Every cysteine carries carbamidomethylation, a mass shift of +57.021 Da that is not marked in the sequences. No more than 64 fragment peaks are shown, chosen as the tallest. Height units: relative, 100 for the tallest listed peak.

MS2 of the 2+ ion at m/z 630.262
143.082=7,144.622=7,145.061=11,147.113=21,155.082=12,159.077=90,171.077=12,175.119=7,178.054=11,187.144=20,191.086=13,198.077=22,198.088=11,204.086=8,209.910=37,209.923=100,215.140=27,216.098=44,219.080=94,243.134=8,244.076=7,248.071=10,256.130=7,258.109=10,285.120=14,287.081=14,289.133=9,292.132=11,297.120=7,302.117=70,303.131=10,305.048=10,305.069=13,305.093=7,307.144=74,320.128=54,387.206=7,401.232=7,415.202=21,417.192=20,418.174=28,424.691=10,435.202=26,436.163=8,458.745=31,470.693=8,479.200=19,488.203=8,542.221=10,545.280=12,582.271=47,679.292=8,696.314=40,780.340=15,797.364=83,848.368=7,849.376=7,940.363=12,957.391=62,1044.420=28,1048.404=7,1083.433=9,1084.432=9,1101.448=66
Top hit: SAGSCTNFQCK
Probability correct: 0.99
Also possible: none in contention
Modifications: only the fixed ones
Chemical formula: C49H78N16O19S2
Calculated monoisotopic mass: 1258.5071 Da
Matched intensity: 53%
Bonds covered: 9 of 10
Protein match: SPARC-like protein 1 (Sparcl1, P70663)
Measured neutral mass: 1258.509 Da
Order taken from the database: S1-A2
What each peak is: {"147.11": "y1", "307.14": "y2", "435.20": "y3", "582.27": "y4", "696.31": "y5", "797.36": "y6", "957.39": "y7", "479.20": "y7 2+", "1044.42": "y8", "1101.45": "y9", "159.08": "b2", "216.10": "b3", "303.13": "b4", "289.13": "y2-H2O", "417.19": "y3-H2O", "418.17": "y3-NH3", "679.29": "y5-NH3", "780.34": "y6-NH3", "940.36": "y7-NH3", "1083.43": "y9-H2O", "542.22": "y9-H2O 2+", "198.09": "b3-H2O", "285.12": "b4-H2O", "145.06": "internal GS", "248.07": "internal SC", "287.08": "internal GSC-H2O", "305.09": "internal GSC", "436.16": "internal FQC", "1084.43": "y9-H2O isotope"}

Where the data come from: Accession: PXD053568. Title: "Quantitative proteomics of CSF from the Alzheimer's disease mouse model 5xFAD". In terms of species, the sample is from Mus musculus. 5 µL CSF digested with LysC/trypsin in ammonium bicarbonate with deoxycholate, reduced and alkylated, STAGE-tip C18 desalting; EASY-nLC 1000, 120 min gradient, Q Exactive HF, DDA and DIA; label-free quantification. The sample: material: cerebrospinal fluid. The enzyme used for digestion was trypsin. MS/MS on Q Exactive HF, fragmentation by HCD.